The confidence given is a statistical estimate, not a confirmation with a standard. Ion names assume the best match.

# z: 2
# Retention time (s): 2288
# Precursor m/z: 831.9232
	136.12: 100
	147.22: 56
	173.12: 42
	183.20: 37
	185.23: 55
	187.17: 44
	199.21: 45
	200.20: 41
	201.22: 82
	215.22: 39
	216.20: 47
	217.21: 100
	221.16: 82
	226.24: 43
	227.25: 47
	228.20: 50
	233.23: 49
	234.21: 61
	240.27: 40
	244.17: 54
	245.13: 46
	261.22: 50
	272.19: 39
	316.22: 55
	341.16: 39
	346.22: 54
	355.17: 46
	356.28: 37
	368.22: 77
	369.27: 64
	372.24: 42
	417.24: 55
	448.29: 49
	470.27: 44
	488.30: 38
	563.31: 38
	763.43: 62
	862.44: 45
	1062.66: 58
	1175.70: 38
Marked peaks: 147.22 [y1], 217.21 [b2], 346.22 [b3], 417.24 [b4], 448.29 [y4], 470.27 [b5-H2O], 488.30 [b5], 563.31 [y5], 763.43 [y7], 862.44 [y8], 1062.66 [y10], 1175.70 [y11]
Possible sequences:
1. TDEAALSLVSLDTAEK: near certain, 99%
Elemental formula: C70H119N17O29
Theoretical neutral mass: 1661.8360 Da
Bonds covered: 10 of 15
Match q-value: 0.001
Taxon: Apis mellifera
Observed mass: 1661.832 Da
Peptide ends: one end was not made by the enzyme
Residues the ladder does not order: T1-D2, S7-L8, S10-L11, T13-E15

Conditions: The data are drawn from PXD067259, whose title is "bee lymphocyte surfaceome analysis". Taxon: Apis mellifera. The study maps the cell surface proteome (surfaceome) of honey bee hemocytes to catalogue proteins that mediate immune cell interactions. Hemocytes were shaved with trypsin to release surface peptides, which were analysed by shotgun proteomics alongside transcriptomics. Sample conditions: material: hemocytes; extract: cell-surface tryptic shaving peptides. The digest was prepared with trypsin. Recorded with HCD fragmentation (instrument: Orbitrap Exploris 240). MS2 resolution: low (0.5 m/z tolerance).